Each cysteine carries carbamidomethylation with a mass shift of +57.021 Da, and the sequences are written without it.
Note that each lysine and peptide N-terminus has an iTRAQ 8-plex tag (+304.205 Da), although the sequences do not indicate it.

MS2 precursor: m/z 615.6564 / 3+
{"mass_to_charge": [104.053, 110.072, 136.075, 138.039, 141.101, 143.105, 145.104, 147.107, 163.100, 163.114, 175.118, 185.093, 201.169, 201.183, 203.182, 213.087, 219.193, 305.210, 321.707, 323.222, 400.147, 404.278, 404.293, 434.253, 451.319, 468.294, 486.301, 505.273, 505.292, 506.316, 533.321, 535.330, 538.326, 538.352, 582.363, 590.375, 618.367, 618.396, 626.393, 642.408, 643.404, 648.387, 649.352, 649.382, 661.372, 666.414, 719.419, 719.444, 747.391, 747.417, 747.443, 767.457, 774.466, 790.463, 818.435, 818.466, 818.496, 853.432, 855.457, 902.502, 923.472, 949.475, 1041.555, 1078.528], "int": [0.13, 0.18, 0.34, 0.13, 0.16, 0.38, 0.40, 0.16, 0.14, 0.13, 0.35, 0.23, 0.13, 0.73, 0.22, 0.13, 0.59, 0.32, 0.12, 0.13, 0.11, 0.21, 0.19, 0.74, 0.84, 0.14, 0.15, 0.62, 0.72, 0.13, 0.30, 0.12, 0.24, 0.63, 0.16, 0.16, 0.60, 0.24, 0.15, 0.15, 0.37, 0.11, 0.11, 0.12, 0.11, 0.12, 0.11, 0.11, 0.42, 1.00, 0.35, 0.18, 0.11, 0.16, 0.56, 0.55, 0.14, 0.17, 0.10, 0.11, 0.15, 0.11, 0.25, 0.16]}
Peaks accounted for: y1 = 451.319, y2 = 538.352, y3 = 666.414, y4 = 767.457, b1 = 434.253, b2 = 505.292, b3 = 618.367, b4 = 747.417, b5 = 818.466, b7 = 1078.528, y3-H2O = 648.387, y3-NH3 = 649.382, y6-H2O 2+ = 505.273, a3 = 590.375, a4 = 719.419, a5 = 790.463, M immonium = 104.053
Best candidate: EALEAMETQSK, secure
PTMs: only the fixed ones
Monoisotopic mass: 1843.9811 Da
Intensity explained: 40%

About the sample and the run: Origin (species): Arachis hypogaea. Proteins were cut into peptides with trypsin. The instrument was TripleTOF 5600.